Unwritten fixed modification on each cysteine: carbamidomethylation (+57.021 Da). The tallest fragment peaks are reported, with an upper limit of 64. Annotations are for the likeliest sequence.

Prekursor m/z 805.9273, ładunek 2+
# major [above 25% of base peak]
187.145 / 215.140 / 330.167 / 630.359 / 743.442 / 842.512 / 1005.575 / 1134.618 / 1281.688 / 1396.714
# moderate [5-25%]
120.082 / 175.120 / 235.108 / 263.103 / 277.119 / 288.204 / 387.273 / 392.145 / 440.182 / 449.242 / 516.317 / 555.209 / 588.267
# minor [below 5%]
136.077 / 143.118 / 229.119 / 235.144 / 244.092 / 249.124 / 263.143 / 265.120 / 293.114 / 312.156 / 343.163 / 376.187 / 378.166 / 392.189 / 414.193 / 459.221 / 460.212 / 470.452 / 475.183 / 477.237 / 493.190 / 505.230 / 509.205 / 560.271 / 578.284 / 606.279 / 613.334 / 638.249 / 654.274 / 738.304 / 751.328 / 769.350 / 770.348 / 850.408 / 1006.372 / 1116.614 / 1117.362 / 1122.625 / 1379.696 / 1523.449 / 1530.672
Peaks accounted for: 175.120 (y1 +R) | 288.204 (y2 +I) | 387.273 (y3 +V) | 516.317 (y4 +E) | 630.359 (y5 +N) | 743.442 (y6 +I) | 842.512 (y7 +V) | 1005.575 (y8 +Y) | 1134.618 (y9 +E) | 1281.688 (y10 +F) | 1396.714 (y11 +D) | 215.140 (b2 +TL) | 330.167 (b3 +D) | 477.237 (b4 +F) | 606.279 (b5 +E) | 769.350 (b6 +Y) | 613.334 (y5-17) | 1116.614 (y9-18) | 1379.696 (y11-17) | 312.156 (b3-18) | 459.221 (b4-18) | 588.267 (b5-18) | 751.328 (b6-18) | 850.408 (b7-18) | 187.145 (a2) | 449.242 (a4) | 578.284 (a5) | 229.119 (internal LD) | 235.108 (internal DF-28) | 244.092 (internal NE) | 249.124 (internal FE-28) | 263.103 (internal DF) | 265.120 (internal EY-28) | 277.119 (internal FE) | 293.114 (internal EY) | 343.163 (internal NEV) | 376.187 (internal LDF) | 392.145 (internal DFE) | 440.182 (internal FEY) | 505.230 (internal LDFE) | 555.209 (internal DFEY) | 120.082 (imm F) | 136.077 (imm Y)
Sequence: TLDFEYVINEVIR
Estimated probability: 99%
Theoretical neutral mass: 1609.8352 Da
Error: +3.0 ppm
Protein: DDB1- and CUL4-associated factor 15 (DCAF15, Q66K64)
Position in protein: 447-459
Order not fixed by the main ion series: T1-L2

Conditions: The sample was obtained from Homo sapiens. The fragmentation method was HCD.